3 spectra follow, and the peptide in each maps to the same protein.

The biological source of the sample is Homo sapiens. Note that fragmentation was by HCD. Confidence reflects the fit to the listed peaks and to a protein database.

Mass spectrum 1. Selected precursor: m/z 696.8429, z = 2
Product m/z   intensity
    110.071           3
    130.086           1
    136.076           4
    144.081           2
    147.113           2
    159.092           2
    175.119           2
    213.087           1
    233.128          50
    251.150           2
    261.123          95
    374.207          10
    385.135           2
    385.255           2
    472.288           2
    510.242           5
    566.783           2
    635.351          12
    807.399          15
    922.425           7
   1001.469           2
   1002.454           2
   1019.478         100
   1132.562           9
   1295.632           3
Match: PYIPN[Deamidated]GDYSPLR, probability 99%
Peaks accounted for: 136.076 Imm-Y; 175.119 y1; 213.087 int. PN[Deamidated]; 233.128 a2; 261.123 b2; 374.207 b3; 385.135 int. PN[Deamidated]GD; 385.255 y3; 472.288 y4; 510.242 y9^2+; 566.783 y10^2+; 635.351 y5; 807.399 y7; 922.425 y8; 1001.469 y9-H2O; 1002.454 y9-NH3; 1019.478 y9; 1132.562 y10; 1295.632 y11

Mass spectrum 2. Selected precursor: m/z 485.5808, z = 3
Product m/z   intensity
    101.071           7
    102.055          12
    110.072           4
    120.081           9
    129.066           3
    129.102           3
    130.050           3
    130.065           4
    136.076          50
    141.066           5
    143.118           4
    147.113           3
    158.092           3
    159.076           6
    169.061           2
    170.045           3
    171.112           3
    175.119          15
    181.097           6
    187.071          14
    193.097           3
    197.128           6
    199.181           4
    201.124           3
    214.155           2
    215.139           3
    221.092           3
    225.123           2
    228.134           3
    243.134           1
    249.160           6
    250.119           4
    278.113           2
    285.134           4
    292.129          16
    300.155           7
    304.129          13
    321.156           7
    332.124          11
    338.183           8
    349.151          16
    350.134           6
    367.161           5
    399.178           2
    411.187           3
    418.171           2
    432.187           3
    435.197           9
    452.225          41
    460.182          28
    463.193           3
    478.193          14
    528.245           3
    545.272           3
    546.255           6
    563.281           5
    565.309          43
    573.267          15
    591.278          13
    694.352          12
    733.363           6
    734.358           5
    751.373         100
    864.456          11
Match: EGYQLLGEINYR, probability 99%
Peaks accounted for: 101.071 Imm-Q; 102.055 a1; 136.076 Imm-Y; 143.118 int. LG-CO; 158.092 y1-NH3; 159.076 a2; 169.061 b2-H2O; 171.112 int. LG; 175.119 y1; 187.071 b2; 193.097 int. GY-CO; 215.139 int. EI-CO; 221.092 int. GY; 225.123 int. EI-H2O; 228.134 int. IN; 243.134 int. EI; 250.119 int. NY-CO; 278.113 int. NY; 292.129 int. YQ; 300.155 int. LGE; 321.156 y2-NH3; 332.124 b3-H2O; 338.183 y2; 349.151 int. GYQ; 350.134 b3; 435.197 y3-NH3; 452.225 y3; 460.182 b4-H2O; 478.193 b4; 563.281 a5; 565.309 y4; 573.267 b5-H2O; 591.278 b5; 694.352 y5; 733.363 y6-H2O; 751.373 y6; 864.456 y7

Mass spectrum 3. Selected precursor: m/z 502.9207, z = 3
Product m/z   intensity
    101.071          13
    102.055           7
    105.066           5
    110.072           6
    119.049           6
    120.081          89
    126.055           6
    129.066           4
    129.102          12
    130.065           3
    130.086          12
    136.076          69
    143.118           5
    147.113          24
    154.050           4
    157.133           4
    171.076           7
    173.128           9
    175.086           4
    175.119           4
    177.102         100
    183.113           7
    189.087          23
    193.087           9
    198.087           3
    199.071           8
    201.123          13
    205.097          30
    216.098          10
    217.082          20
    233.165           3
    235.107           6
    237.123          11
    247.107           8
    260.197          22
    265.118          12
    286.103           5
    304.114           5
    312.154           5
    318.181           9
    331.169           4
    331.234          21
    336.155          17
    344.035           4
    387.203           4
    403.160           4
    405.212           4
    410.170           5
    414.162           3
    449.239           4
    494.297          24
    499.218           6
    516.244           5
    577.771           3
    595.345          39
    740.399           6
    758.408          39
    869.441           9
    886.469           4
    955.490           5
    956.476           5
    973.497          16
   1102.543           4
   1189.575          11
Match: GFISESQYTYALK, probability 99%
Peaks accounted for: 101.071 Imm-Q; 102.055 Imm-E; 120.081 Imm-F; 129.102 y1-H2O; 130.086 y1-NH3; 136.076 Imm-Y; 147.113 y1; 173.128 int. IS-CO; 177.102 a2; 183.113 int. IS-H2O; 189.087 int. SE-CO; 198.087 int. SQ-H2O; 199.071 int. SE-H2O; 201.123 int. IS; 205.097 b2; 216.098 int. SQ; 217.082 int. SE; 235.107 int. YA; 237.123 int. YT-CO; 247.107 int. YT-H2O; 260.197 y2; 265.118 int. YT; 286.103 int. SES-H2O; 304.114 int. SES; 318.181 b3; 331.234 y3; 336.155 int. TYA; 387.203 b4-H2O; 405.212 b4; 449.239 int. TYAL; 494.297 y4; 499.218 int. YTYA; 516.244 b5-H2O; 595.345 y5; 740.399 y6-H2O; 758.408 y6; 869.441 y7-NH3; 886.469 y7; 955.490 y8-H2O; 956.476 y8-NH3; 973.497 y8; 1102.543 y9; 1189.575 y10

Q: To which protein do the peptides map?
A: Complement factor H (CFH, P08603).

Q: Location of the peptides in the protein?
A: EGYQLLGEINYR (116-127), PYIPNGDYSPLR (270-281), GFISESQYTYALK (458-470).

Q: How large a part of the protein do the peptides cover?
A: 37 out of 1231 residues (3%).